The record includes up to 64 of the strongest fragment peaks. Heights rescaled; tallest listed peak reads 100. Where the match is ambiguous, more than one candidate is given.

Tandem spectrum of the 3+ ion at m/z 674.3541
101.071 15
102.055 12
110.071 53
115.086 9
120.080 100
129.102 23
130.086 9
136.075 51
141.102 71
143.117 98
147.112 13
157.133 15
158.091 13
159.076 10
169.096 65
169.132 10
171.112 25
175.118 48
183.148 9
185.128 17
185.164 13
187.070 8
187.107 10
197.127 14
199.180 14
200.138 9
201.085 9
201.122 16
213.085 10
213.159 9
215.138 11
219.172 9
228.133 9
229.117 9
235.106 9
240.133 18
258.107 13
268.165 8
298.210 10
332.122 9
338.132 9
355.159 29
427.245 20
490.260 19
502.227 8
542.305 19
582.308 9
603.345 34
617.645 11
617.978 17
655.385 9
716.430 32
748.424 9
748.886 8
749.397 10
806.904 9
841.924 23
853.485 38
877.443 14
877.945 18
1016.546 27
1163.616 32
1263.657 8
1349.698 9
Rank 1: GLPAADFSVFYHLLSVER
Confidence in the match: 99%
Competing matches: none found
Formula: C95H141N23O26 | Calculated mass: 2020.0418 Da | Precursor mass error: -0.7 ppm | Backbone bonds with an ion: 12 of 17 | Precursor neutral mass: 2020.040 Da | Order not fixed by the main ion series: G1-L2, A5-D6, S8-V9, S15-E17
Annotation:
101.071 15 ?
102.055 12 imm E
110.071 53 imm H
115.086 9 ?
120.080 100 imm F
129.102 23 ?
130.086 9 ?
136.075 51 imm Y
141.102 71 int(PA-CO)
143.117 98 a2
147.112 13 ?
157.133 15 ?
158.091 13 y1-NH3
159.076 10 int(AD-CO)
169.096 65 int(PA)
169.132 10 ?
171.112 25 b2
175.118 48 y1
183.148 9 ?
185.128 17 ?
185.164 13 ?
187.070 8 int(AD)
187.107 10 int(SV)
197.127 14 ?
199.180 14 ?
200.138 9 ?
201.085 9 ?
201.122 16 int(LS)
213.085 10 ?
213.159 9 ?
215.138 11 ?
219.172 9 ?
228.133 9 ?
229.117 9 int(VE)
235.106 9 int(FS)
240.133 18 int(PAA)
258.107 13 int(AAD)
268.165 8 b3
298.210 10 ?
332.122 9 ?
338.132 9 ?
355.159 29 int(PAAD)
427.245 20 y7²⁺
490.260 19 y4
502.227 8 int(PAADF)
542.305 19 ?
582.308 9 y9²⁺
603.345 34 y5
617.645 11 y16³⁺
617.978 17 y16³⁺ M+1
655.385 9 ?
716.430 32 y6
748.424 9 ?
748.886 8 y12²⁺
749.397 10 ?
806.904 9 ?
841.924 23 y14²⁺
853.485 38 y7
877.443 14 y15²⁺
877.945 18 y15²⁺ M+1
1016.546 27 y8
1163.616 32 y9
1263.657 8 ?
1349.698 9 y11

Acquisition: Protease: trypsin. Mass spectrometer Q Exactive HF, fragmentation HCD.